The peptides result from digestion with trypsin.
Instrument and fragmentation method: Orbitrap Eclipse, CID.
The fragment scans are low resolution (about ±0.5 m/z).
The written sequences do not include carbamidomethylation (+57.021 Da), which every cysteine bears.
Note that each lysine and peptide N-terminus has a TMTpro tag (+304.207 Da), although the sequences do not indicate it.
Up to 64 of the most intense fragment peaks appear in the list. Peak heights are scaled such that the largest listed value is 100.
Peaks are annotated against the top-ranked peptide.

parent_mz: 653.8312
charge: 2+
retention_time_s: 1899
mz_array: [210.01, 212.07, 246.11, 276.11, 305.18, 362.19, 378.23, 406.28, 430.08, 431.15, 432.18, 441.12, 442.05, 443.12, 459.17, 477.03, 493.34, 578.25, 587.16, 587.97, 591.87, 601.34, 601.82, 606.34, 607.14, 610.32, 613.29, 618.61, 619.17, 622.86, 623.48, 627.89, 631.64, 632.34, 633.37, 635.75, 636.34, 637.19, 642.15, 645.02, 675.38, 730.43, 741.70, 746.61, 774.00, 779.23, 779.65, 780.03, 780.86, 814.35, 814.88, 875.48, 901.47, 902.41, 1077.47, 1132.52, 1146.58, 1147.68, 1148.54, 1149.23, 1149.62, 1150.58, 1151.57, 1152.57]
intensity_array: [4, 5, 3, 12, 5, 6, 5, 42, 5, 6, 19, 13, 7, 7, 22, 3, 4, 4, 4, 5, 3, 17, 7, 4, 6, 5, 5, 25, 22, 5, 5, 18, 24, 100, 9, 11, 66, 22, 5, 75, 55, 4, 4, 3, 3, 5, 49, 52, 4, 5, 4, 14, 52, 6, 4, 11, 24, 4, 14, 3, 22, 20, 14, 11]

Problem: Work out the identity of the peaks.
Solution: 432.18: y3 +QER, 632.34: y5 +AE, 901.47: y8 +PGD, 406.28: b1 +T, 675.38: b4 +PGD, 875.48: b6 +AE, 1132.52: b8 +QE, 378.23: a1, 645.02: parent-H2O²⁺, 633.37: y5+i, 902.41: y8+i

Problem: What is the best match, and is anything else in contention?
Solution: TPGDAEQER
Confidence: 0.99

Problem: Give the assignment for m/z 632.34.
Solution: The ion y5 accounts for m/z 632.34: the last 5 residues (AEQER), charge 1+.

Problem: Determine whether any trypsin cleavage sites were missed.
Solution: None were missed.

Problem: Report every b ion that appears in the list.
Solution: b1, b4, b6 and b8.